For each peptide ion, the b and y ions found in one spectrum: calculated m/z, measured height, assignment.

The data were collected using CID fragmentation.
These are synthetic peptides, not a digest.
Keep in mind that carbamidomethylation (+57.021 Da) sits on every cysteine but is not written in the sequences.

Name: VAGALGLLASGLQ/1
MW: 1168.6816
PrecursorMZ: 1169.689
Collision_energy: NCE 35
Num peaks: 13
475.251 1 y5
582.361 7 b7
588.335 7 y6
695.445 19 b8
701.419 2 y7
758.441 7 y8
766.482 24 b9
853.514 15 b10
871.525 6 y9
910.536 38 b11
942.562 1 y10
999.583 9 y11
1023.620 100 b12

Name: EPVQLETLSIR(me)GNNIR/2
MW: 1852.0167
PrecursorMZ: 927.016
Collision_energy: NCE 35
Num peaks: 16
516.289 1 y4
567.314 1 b5
573.310 9 y5
579.341 6 y10++
696.356 2 b6
700.404 1 y12++
726.396 4 b13++
743.427 1 y6
764.434 3 y13++
813.968 7 y14++
839.960 1 b15++
862.494 100 y15++
910.488 13 b8
1157.675 2 y10
1280.721 3 b11
1678.912 3 b15

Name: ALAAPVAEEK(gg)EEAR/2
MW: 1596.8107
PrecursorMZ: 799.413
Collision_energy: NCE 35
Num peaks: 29
246.156 4 y2
256.166 6 b3
327.203 7 b4
375.199 4 y3
424.255 2 b5
502.736 4 y7++
504.241 8 y4
523.324 6 b6
538.254 2 y8++
587.789 2 y9++
594.361 4 b7
636.315 100 y10++
671.833 34 y11++
707.352 23 y12++
723.404 3 b8
746.379 9 y5
763.894 8 y13++
852.446 2 b9
875.422 10 y6
1004.464 17 y7
1075.501 19 y8
1094.584 4 b10
1174.570 3 y9
1223.627 2 b11
1271.623 68 y10
1342.660 2 y11
1352.669 4 b12
1413.697 2 y12
1423.706 3 b13

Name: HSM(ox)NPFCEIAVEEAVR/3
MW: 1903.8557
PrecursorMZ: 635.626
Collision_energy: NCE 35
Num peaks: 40
243.592 4 b4++
274.187 28 y2
292.118 3 b5++
302.158 3 y5++
345.224 12 y3
351.693 11 y6++
365.652 4 b6++
372.134 1 b3
387.211 5 y7++
443.753 5 y8++
445.668 9 b7++
474.267 28 y4
486.177 13 b4
508.275 4 y9++
510.189 24 b8++
566.731 75 b9++
583.229 5 b5
588.290 11 y10++
602.250 100 b10++
603.310 63 y5
651.784 39 b11++
702.378 63 y6
710.350 7 y12++
716.305 31 b12++
730.298 19 b6
767.372 7 y13++
773.415 59 y7
780.827 19 b13++
816.345 99 b14++
840.890 15 y14++
865.879 55 b15++
884.406 3 y15++
886.499 32 y8
890.328 3 b7
1015.542 7 y9
1019.371 15 b8
1132.455 4 b9
1175.573 1 y10
1203.492 8 b10
1302.561 4 b11

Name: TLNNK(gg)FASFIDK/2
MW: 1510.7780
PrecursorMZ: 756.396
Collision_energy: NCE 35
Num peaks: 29
215.139 2 b2
262.140 20 y2
329.182 3 b3
340.684 3 y6++
375.224 15 y3
414.219 1 y7++
416.719 2 b6++
443.225 7 b4
522.292 29 y4
535.287 8 y8++
569.288 1 b9++
592.309 21 y9++
609.324 59 y5
625.830 4 b10++
649.330 100 y10++
680.361 46 y6
683.344 6 b11++
685.363 28 b5
705.872 14 y11++
827.430 77 y7
832.431 17 b6
903.468 24 b7
990.500 12 b8
1069.568 20 y8
1137.569 13 b9
1183.611 18 y9
1250.653 17 b10
1297.654 17 y10
1365.680 12 b11

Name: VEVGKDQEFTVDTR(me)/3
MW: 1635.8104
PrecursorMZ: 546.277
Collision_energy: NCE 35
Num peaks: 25
189.135 4 y1
229.118 14 b2
290.182 12 y2
303.166 2 y5++
328.187 4 b3
376.701 4 y6++
385.208 1 b4
405.209 10 y3
443.219 4 b8++
504.278 12 y4
505.251 3 y8++
513.303 3 b5
516.753 9 b9++
567.277 7 b10++
605.325 15 y5
616.812 3 b11++
626.812 1 y10++
655.323 14 y11++
674.325 10 b12++
704.857 100 y12++
752.394 5 y6
756.389 1 b7
769.378 8 y13++
885.431 4 b8
1032.500 2 b9

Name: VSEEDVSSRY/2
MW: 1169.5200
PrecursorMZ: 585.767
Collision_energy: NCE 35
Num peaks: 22
182.081 7 y1
187.108 7 b2
306.161 4 y5++
316.150 3 b3
338.182 9 y2
425.214 28 y3
428.196 3 y7++
445.193 19 b4
492.717 11 y8++
495.230 39 b9++
512.246 100 y4
536.233 7 y9++
560.220 21 b5
611.315 28 y5
659.288 24 b6
726.342 39 y6
746.320 6 b7
833.352 2 b8
855.384 29 y7
984.427 26 y8
989.453 21 b9
1071.459 13 y9

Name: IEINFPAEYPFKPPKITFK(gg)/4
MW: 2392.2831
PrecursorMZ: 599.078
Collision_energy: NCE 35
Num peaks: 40
243.134 36 b2
261.156 6 y1
311.682 2 y4++
356.218 6 b3
375.729 2 y5++
408.224 3 y2
424.255 2 y6++
439.596 7 y10+++
470.261 7 b4
472.782 16 y7++
493.950 30 y11+++
509.272 2 y3
536.829 5 y8++
536.964 4 y12+++
560.643 3 y13+++
591.319 2 b15+++
592.994 2 y14+++
610.364 3 y9++
617.329 19 b5
622.356 2 y4
642.017 63 y15+++
658.890 80 y10++
680.031 36 y16+++
714.382 1 b6
717.726 100 y17+++
725.374 1 b12++
740.422 25 y11++
760.740 43 y18+++
773.901 1 b13++
785.419 4 b7
804.943 28 y12++
840.461 9 y13++
847.504 1 y6
886.475 2 b15++
888.988 50 y14++
914.462 14 b8
944.556 7 y7
962.522 33 y15++
1019.543 9 y16++
1077.525 2 b9

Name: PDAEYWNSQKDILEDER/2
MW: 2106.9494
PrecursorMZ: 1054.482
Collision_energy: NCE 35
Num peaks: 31
304.162 13 y2
413.167 5 b4
419.188 7 y3
548.231 10 y4
576.230 7 b5
661.315 17 y5
673.831 2 y11++
762.309 8 b6
766.871 5 y12++
774.399 32 y6
848.402 27 y13++
876.352 7 b7
889.426 29 y7
912.924 7 y14++
948.442 100 y15++
963.384 3 b8
1005.956 6 y16++
1017.521 19 y8
1091.443 3 b9
1145.580 9 y9
1219.538 8 b10
1232.612 26 y10
1334.565 18 b11
1346.655 35 y11
1447.649 12 b12
1532.734 26 y12
1560.733 7 b13
1689.776 7 b14
1695.797 8 y13
1804.802 30 b15
1933.845 4 b16

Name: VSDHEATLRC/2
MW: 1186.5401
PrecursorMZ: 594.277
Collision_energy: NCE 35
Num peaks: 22
179.048 4 y1
302.135 2 b3
320.140 1 b6++
335.150 14 y2
427.206 2 b8++
439.194 23 b4
443.714 100 y7++
448.234 20 y3
501.227 56 y8++
505.257 62 b9++
544.743 88 y9++
549.281 63 y4
568.236 50 b5
620.318 92 y5
639.273 19 b6
740.321 5 b7
749.361 76 y6
853.405 5 b8
886.420 12 y7
1001.447 8 y8
1009.506 11 b9
1088.479 2 y9

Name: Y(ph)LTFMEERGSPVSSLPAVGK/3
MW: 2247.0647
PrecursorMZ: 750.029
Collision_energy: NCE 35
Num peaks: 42
303.203 3 y3
357.121 10 b2
374.240 2 y4
429.258 2 y9++
458.169 14 b3
471.293 27 y5
477.785 100 y10++
521.301 5 y11++
549.811 4 y12++
575.736 7 b8++
584.377 12 y6
604.246 4 b9++
605.237 7 b4
627.862 12 y13++
647.762 28 b10++
671.409 30 y7
692.383 23 y14++
696.289 13 b11++
736.278 13 b5
756.904 6 y15++
758.441 58 y8
789.339 11 b13++
822.425 44 y16++
832.855 7 b14++
857.509 13 y9
865.320 7 b6
889.397 12 b15++
895.959 50 y17++
937.923 12 b16++
946.483 57 y18++
954.562 52 y10
973.442 5 b17++
994.363 12 b7
1003.025 5 y19++
1022.976 14 b18++
1041.594 2 y11
1051.487 7 b19++
1098.615 3 y12
1150.464 6 b8
1207.485 3 b9
1294.517 33 b10
1490.639 2 b12

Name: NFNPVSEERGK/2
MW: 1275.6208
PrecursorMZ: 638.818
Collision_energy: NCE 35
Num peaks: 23
204.134 2 y2
262.119 30 b2
353.180 1 y6++
360.235 11 y3
376.162 12 b3
402.714 1 y7++
451.241 12 y8++
473.214 4 b4
489.278 10 y4
508.262 60 y9++
537.254 5 b9++
572.283 5 b5
581.796 27 y10++
618.321 14 y5
659.315 3 b6
705.353 26 y6
788.357 3 b7
804.421 4 y7
901.474 100 y8
917.400 2 b8
1015.517 19 y9
1073.501 2 b9
1130.522 4 b10